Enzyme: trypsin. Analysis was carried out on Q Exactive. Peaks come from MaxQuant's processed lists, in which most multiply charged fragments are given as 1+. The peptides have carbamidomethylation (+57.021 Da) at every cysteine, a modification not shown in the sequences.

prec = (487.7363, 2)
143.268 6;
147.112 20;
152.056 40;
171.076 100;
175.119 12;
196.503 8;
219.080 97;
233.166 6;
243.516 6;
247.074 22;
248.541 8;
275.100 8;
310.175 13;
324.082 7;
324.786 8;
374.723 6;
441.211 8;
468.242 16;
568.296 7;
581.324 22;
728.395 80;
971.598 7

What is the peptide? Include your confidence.
DMFLSAYK
Probability correct: 99%

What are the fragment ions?
147.11 -> y1; 219.08 -> a2; 247.07 -> b2; 310.18 -> y2; 468.24 -> y4; 581.32 -> y5; 728.40 -> y6